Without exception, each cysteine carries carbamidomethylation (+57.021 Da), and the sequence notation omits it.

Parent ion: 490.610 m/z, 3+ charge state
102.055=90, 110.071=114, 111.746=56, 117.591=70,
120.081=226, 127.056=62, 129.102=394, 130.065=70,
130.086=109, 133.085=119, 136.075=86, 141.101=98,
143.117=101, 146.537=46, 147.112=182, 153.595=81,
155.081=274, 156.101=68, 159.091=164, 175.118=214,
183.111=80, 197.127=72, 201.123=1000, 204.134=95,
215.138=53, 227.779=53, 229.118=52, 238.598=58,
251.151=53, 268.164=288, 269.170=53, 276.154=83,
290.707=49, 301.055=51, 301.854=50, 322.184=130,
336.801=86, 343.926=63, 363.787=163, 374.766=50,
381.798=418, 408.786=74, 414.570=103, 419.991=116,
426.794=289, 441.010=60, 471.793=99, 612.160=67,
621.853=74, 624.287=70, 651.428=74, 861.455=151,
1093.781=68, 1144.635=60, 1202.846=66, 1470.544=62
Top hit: DLPGLLTQDKIEK (prob. 90%)
Modifications: none; Calculated monoisotopic mass: 1468.8137 Da; Intensity explained: 36%; Cleavages seen: 5 of 12; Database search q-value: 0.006; Source protein: 4-hydroxythreonine-4-phosphate dehydrogenase (pdxA, A0A0K2G7I5); Protein positions: 187-199; Precursor neutral mass: 1468.808 Da; Order taken from the database: D1-L2, G4-L6, T7-I11
Fragment assignments: 147.11: y1 +K, 276.15: y2 +E, 861.46: y7, 1144.64: y10 +GLL, 414.57: y11³⁺ +P, 229.12: b2 +DL, 129.10: y1-H2O, 130.09: y1-NH3, 201.12: a2, 268.16: int. LPG, 102.06: imm. E

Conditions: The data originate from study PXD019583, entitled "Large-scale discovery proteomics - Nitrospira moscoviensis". Origin (species): Nitrospira moscoviensis. Conditions of this sample: run type: fraction series; strain: M-1; genome: NZ_CP011801.1; material: cells; medium: NOB mineral salts medium with nitrite; setting: membrane bioreactor, steady state; extract: soluble protein fraction, high pH reversed-phase fractionated; fraction: high pH fraction 8. The digesting enzyme was trypsin. Note that the instrument was Q Exactive.